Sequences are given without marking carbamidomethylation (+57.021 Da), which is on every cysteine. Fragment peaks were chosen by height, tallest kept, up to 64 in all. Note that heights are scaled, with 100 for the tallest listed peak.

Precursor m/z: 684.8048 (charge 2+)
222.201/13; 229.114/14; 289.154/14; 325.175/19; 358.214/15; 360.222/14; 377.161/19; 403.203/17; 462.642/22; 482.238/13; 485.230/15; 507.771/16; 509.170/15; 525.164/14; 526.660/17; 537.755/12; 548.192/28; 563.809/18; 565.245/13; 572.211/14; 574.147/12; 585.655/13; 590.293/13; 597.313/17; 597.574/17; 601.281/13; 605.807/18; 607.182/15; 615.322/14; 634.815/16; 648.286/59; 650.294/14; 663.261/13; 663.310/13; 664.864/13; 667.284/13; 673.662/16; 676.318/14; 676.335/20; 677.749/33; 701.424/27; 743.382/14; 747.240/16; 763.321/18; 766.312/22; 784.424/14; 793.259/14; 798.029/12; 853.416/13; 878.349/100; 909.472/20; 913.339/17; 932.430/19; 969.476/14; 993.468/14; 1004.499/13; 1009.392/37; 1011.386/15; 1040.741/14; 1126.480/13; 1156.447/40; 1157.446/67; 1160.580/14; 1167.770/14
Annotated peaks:
403.203 → y3
648.286 → y5
763.321 → y6
878.349 → y7
1009.392 → y8
1156.447 → y9
360.222 → b3
509.170 → int FMDD
First choice: LVFMDDMNMPR - 0.99
Chemical formula: C58H93N15O17S3
Theoretical neutral mass: 1367.6036 Da
Precursor error: -6.2 ppm
Matched intensity: 24%
Backbone bonds with an ion: 6 of 10
Measured neutral mass: 1367.595 Da
Termini: one end was not made by the enzyme
Stretches of unproven order: L1-V2, M7-N8, M9-R11

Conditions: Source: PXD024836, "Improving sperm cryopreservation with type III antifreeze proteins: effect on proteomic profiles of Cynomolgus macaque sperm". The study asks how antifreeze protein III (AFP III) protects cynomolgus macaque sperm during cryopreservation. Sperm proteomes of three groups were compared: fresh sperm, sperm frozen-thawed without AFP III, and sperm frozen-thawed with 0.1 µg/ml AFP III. Recorded for this sample: organism: Macaca fascicularis; material: sperm. Cleavage enzyme: trypsin. The instrument in this experiment was timsTOF Pro.